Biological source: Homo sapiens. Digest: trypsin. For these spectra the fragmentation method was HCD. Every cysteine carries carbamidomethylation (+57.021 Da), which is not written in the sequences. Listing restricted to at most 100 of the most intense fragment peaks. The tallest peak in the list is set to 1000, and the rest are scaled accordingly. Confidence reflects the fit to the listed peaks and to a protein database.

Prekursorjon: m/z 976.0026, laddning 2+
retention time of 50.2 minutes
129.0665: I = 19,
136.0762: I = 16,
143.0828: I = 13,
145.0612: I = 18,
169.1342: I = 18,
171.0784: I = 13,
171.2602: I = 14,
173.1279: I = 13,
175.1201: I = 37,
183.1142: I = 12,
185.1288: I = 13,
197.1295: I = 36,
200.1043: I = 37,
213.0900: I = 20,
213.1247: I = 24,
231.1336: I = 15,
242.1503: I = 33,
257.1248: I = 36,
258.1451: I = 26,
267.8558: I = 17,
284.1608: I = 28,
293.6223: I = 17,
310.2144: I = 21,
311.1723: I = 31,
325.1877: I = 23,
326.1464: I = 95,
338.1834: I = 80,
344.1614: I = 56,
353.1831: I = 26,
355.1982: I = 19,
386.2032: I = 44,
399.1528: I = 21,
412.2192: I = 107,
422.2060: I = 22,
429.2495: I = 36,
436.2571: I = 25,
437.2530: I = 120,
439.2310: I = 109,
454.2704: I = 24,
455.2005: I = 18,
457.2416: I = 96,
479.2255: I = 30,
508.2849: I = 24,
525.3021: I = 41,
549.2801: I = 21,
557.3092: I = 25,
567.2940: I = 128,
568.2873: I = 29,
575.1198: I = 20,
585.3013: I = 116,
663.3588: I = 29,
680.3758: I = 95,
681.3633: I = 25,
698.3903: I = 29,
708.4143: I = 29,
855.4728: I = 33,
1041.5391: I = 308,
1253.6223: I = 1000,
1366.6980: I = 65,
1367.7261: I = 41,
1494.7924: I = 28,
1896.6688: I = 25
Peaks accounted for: y1 at 175.1201 | y2 at 338.1834 | y3 at 437.2530 | y6 at 708.4143 | y7 at 855.4728 | y9 at 1041.5391 | y11 at 1253.6223 | y12 at 1366.6980 | b2 at 129.0665 | b3 at 242.1503 | b5 at 386.2032 | b6 at 457.2416 | b7 at 585.3013 | b8 at 698.3903 | b4-H2O at 311.1723 | b6-H2O at 439.2310 | b7-H2O at 567.2940 | b8-H2O at 680.3758 | b8-NH3 at 681.3633 | a6 at 429.2495 | a7 at 557.3092 | internal SG at 145.0612 | internal AQ at 200.1043 | internal PD at 213.0900 | internal GAQ at 257.1248 | internal GLS at 258.1451 | internal PDGE at 399.1528 | imm. Y at 136.0762
Ranking:
- AGLSGAQIPDGEFTAVVYR, probability 0.99
Formula: C87H135N23O28; Theoretical neutral mass: 1949.9847 Da; Mass error: +3.1 ppm; Explained intensity: 73%; Source protein: Intraflagellar transport protein 70B (IFT70B, Q8N4P2); Position in protein: 2-20; Precursor neutral mass: 1949.991 Da; Order not shown by the fragments: A1-G2, S4-G5, P9-D10, G11-E12, T14-V16